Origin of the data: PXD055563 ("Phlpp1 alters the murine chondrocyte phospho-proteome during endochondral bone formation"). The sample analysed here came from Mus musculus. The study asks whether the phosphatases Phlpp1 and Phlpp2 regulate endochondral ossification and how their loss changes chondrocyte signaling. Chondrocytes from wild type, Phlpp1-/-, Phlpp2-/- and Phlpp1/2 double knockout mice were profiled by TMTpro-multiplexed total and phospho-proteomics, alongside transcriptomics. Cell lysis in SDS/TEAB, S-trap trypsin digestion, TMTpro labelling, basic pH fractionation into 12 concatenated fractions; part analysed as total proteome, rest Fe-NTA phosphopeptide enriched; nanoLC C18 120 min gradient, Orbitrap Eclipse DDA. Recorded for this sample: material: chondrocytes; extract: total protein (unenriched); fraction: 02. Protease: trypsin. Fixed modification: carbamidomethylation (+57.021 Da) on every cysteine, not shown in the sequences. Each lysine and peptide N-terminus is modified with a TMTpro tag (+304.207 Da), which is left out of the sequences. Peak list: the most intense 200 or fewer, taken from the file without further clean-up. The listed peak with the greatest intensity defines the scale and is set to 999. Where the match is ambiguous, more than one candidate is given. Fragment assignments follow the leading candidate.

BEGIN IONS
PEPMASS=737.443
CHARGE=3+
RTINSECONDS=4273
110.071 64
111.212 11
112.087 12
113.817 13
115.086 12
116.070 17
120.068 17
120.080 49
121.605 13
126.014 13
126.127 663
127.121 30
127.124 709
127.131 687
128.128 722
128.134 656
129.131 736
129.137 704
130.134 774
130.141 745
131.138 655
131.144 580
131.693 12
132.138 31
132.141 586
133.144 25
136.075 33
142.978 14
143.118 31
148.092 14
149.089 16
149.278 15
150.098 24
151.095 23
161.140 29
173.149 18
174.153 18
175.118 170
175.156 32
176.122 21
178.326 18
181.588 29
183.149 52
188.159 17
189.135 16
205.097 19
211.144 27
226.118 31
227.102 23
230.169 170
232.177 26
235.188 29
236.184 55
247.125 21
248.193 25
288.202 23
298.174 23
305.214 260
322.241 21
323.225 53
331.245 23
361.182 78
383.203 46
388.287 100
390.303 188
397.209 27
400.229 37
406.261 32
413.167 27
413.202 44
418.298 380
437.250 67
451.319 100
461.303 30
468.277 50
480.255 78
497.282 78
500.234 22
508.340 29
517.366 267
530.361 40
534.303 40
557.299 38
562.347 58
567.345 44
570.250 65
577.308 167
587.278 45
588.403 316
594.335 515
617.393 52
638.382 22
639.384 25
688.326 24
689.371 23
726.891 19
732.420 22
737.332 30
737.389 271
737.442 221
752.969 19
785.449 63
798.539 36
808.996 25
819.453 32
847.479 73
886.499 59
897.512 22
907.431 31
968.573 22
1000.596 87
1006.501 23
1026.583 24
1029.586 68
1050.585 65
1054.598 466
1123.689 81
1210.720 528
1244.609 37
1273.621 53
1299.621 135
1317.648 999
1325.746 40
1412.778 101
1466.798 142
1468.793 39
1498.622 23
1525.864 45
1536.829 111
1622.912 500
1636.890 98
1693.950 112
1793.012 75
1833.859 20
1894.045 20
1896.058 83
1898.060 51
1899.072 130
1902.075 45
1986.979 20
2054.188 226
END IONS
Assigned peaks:
y1: 175.118
y3: 400.229
y4: 497.282
y5: 594.335
y7: 1123.689
y7++: 562.347
y8: 1210.720
y9: 1325.746
y10: 1412.778
y11: 1525.864
y12: 1622.912
y13: 1693.950
y13++: 847.479
y14: 1793.012
b1: 418.298
b2: 517.366
b3: 588.403
b5: 798.539
b7: 1000.596
b10++: 808.996
y3-NH3: 383.203
y4-NH3: 480.255
y5-NH3: 577.308
a1: 390.303
parent+++: 737.442
internal-PI-CO: 183.149
internal-PI: 211.144
internal-PQ: 226.118
internal-PIS: 298.174
internal-PISD: 413.202
internal-PISDS: 500.234
internal-PK: 530.361
internal-SPK: 617.393
internal-DSPK: 732.420
immonium R-NH3: 112.087
whole tag: 305.214
tag reporter: 126.127
tag reporter: 127.121
tag reporter: 127.124
tag reporter: 127.131
tag reporter: 128.128
tag reporter: 128.134
tag reporter: 129.131
tag reporter: 129.137
tag reporter: 130.134
tag reporter: 130.141
tag reporter: 131.138
tag reporter: 131.144
tag reporter: 132.138
tag reporter: 132.141
tag reporter: 133.144
y1 iso1: 176.122
Proposed peptides: {"IVAPISDSPKPPPQR": "99%"}
Mods: only the fixed ones | Chemical formula: C88[13C]14H170N22[15N]4O27 | Theoretical neutral mass: 2209.3080 Da | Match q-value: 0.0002 | Protein match: 6-phosphogluconolactonase (Pgls, Q9CQ60) | Position in protein: 171-185 | Organism: Mus musculus | Precursor neutral mass: 2209.307 Da | Order taken from the database: P9-K10, P13-Q14